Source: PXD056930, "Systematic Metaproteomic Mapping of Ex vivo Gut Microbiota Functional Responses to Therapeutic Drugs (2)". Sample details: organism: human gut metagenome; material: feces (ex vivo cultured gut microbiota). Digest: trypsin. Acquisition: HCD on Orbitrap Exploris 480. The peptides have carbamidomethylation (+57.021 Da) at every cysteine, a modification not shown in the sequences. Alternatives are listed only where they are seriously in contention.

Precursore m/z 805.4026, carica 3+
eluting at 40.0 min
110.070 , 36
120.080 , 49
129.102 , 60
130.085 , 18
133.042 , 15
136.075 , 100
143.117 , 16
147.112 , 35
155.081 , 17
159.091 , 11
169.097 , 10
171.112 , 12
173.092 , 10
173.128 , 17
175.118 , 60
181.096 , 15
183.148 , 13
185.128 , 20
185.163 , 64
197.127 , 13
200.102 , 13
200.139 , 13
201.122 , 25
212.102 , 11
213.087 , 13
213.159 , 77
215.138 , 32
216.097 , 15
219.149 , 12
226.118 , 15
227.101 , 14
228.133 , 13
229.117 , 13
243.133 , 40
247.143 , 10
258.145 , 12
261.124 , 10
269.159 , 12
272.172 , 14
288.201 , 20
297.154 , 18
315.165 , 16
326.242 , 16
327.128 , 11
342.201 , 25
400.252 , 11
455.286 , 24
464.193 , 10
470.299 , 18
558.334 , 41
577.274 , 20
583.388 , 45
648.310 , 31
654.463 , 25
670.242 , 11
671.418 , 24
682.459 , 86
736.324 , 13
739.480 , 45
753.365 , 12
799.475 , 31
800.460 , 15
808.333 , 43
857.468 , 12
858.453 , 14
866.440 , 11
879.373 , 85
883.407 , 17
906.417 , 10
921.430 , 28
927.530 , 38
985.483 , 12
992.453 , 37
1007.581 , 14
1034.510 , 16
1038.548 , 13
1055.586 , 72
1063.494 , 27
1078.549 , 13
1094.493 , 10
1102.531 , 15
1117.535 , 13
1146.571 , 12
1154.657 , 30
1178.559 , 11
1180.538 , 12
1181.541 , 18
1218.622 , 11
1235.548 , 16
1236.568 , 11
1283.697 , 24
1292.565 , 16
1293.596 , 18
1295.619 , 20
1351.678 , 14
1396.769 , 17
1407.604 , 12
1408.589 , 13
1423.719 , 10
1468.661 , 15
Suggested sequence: RVTLLVGPGNN[+0.9840]GGDALACACELR
Confidence: 95%
Elemental formula: C99H168N32O34S2; Theoretical neutral mass: 2413.1842 Da; Mass error: +0.7 ppm; Bond coverage: 16 of 22; Neutral mass: 2413.186 Da
Annotated peaks: b2-NH3^2+ 120.080, C(cam) immonium 133.042, y1 175.118, internal GPG 212.102, y2 288.201, internal LLV 326.242, b4 470.299, y4 577.274, b5 583.388, y5 648.310, a6 654.463, b6 682.459, b7 739.480, y22^3+ 753.365, y6 808.333, y7 879.373, y8 992.453, b10 1007.581, y9 1063.494, y11 1235.548, y12 1292.565, b14 1351.678, y13 1407.604